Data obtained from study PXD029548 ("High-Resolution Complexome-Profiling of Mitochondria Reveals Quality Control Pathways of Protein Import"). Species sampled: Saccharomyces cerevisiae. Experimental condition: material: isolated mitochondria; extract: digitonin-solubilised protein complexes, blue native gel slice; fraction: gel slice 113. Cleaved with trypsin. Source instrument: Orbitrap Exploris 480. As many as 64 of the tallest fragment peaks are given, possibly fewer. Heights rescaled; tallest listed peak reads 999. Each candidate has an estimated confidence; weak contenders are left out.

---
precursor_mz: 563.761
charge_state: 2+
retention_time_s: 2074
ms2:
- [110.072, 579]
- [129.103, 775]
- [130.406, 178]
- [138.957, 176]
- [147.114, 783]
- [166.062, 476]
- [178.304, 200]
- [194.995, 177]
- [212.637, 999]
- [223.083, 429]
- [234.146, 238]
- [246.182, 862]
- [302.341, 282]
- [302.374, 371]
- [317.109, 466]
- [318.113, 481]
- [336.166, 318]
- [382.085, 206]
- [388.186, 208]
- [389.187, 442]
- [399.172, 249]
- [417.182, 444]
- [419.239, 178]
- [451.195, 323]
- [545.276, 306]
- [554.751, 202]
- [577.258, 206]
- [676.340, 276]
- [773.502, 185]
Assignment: (+27.99)-HGIDVSDNNK
Estimated probability: 90%
Elemental formula: C45H71N15O19
Share of listed intensity explained: 41%
Cleavages seen: 6 of 9
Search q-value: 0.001
What each peak is: imm. H at 110.072, y1-18 at 129.103, y1 at 147.114, b1 at 166.062, b2 at 223.083, int SDN at 317.109, b3 at 336.166, b4 at 451.195, precursor-18(2+) at 554.751, y5 at 577.258